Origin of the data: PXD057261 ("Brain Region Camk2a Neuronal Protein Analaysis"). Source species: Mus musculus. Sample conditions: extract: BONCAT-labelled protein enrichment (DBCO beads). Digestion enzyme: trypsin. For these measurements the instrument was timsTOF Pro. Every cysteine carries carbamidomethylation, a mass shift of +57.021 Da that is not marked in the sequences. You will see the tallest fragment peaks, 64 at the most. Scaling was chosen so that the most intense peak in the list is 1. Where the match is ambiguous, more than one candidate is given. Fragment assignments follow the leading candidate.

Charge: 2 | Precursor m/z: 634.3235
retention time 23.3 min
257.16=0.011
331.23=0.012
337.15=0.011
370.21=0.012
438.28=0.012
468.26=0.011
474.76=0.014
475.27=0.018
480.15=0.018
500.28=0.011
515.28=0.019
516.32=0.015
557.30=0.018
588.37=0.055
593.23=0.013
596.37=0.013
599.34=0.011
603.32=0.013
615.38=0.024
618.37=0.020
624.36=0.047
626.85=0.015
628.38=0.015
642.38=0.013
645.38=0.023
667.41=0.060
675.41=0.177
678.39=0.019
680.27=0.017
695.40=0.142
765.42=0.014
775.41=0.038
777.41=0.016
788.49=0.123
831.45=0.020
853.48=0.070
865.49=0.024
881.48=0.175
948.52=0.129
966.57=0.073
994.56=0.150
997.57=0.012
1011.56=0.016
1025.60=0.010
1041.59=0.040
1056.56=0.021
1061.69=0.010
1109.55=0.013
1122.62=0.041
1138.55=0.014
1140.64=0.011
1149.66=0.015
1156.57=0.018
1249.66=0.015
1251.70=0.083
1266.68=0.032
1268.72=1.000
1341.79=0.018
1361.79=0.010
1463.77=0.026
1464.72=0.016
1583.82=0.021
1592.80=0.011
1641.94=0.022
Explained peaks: y3 331.23; y6 588.37; y7 675.41; y8 788.49; y9 948.52; y9++ 474.76; b4 480.15; b5 593.23; b6 680.27
Likeliest peptide: DGFCLSGSILAK - probable, 90%
Error: +3.6 ppm
Intensity explained: 18%
Bonds covered: 5 of 11
Order not fixed by the main ion series: D1-F3, G7-I9, L10-K12
Another precursor seems to contribute: ARPLWAWLQK, charge 2, m/z 634.87; its peaks: b4 438.28; b5 624.36; b6 695.40; y6 831.45; b7 881.48; b8 994.56; y8 1041.59; b9 1122.62